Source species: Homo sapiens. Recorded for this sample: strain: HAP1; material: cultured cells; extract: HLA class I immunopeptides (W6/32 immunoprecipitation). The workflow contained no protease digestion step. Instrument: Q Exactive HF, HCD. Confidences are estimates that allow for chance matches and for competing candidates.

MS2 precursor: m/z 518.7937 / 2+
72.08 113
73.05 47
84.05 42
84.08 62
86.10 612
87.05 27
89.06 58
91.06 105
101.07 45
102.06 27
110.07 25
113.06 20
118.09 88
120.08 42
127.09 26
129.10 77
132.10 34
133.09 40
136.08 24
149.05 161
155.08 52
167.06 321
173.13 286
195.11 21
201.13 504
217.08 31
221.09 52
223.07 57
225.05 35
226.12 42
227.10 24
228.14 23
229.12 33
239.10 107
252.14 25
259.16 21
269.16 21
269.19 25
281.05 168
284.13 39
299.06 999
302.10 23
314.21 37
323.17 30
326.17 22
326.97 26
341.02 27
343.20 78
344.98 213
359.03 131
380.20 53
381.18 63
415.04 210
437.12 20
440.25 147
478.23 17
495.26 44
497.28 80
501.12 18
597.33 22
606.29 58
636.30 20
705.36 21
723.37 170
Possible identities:
1. SLIPEGPPQV (confidence 99%)
Mods: none
Elemental formula: C47H77N11O15
Theoretical neutral mass: 1035.5601 Da
Error: +12.3 ppm
Bonds covered: 6 of 9
Species: Homo sapiens
Measured neutral mass: 1035.573 Da
Residues whose order the peaks leave open: S1-L2, P4-E5, P8-Q9
Assigned peaks:
72.08 113 immonium V
73.05 47 n/a
84.05 42 immonium E-H2O
84.08 62 n/a
86.10 612 immonium L/I
87.05 27 n/a
89.06 58 n/a
91.06 105 n/a
101.07 45 immonium Q
102.06 27 immonium E
110.07 25 n/a
113.06 20 n/a
118.09 88 y_1
120.08 42 n/a
127.09 26 n/a
129.10 77 n/a
132.10 34 n/a
133.09 40 n/a
136.08 24 n/a
149.05 161 n/a
155.08 52 n/a
167.06 321 n/a
173.13 286 a_2
195.11 21 n/a
201.13 504 b_2
217.08 31 n/a
221.09 52 n/a
223.07 57 n/a
225.05 35 n/a
226.12 42 n/a
227.10 24 n/a
228.14 23 y_2-H2O
229.12 33 y_2-NH3
239.10 107 n/a
252.14 25 int(GPP)
259.16 21 n/a
269.16 21 n/a
269.19 25 n/a
281.05 168 n/a
284.13 39 int(PEG)
299.06 999 n/a
302.10 23 n/a
314.21 37 b_3
323.17 30 int(PPQ)
326.17 22 y_3-NH3
326.97 26 n/a
341.02 27 n/a
343.20 78 y_3
344.98 213 n/a
359.03 131 n/a
380.20 53 int(GPPQ)
381.18 63 int(PEGP)
415.04 210 n/a
437.12 20 n/a
440.25 147 y_4
478.23 17 int(PEGPP)
495.26 44 n/a
497.28 80 y_5
501.12 18 n/a
597.33 22 b_6
606.29 58 int(PEGPPQ)
636.30 20 n/a
705.36 21 y_7-H2O
723.37 170 y_7